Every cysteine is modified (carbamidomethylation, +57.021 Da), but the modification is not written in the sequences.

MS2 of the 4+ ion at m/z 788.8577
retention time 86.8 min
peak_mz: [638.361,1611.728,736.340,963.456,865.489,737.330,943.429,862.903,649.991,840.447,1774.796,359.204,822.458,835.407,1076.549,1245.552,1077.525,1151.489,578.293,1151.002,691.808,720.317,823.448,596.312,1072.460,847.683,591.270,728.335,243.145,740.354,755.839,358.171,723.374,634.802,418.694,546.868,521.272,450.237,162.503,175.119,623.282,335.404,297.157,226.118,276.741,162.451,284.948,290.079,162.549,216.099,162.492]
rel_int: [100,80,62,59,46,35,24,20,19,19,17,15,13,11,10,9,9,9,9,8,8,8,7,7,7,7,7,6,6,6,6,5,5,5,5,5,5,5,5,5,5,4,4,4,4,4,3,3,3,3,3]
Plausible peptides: {"NKDSFFLSAEECITAGHFQNQHANACR": 0.99}
Modifications: only the fixed ones | Formula: C133H198N42O44S2 | Calculated mass: 3151.3989 Da | Precursor mass error: +0.9 ppm | Explained intensity: 26% | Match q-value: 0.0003 | Neutral mass: 3151.402 Da | Order not shown by the fragments: N1-K2, S4-L7, S8-E11, F18-Q21, A23-C26
Peaks accounted for: {"1611.728": "y14", "862.903": "y15^2", "835.407": "b7-NH3", "1245.552": "y10", "1151.002": "y20^2", "691.808": "y11^2", "720.317": "y12^2", "591.270": "y5", "728.335": "y6", "243.145": "b2", "755.839": "y13^2", "358.171": "b3", "634.802": "b11^2", "175.119": "y1", "623.282": "y10^2", "226.118": "b2-NH3"}

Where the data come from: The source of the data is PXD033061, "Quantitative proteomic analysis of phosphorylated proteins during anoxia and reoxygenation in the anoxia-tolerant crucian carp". The sample originates from Carassius carassius. The sample: material: brain; extract: phosphopeptides (TiO2 enrichment). Digestion of the proteins employed trypsin. Instrument used: Q Exactive.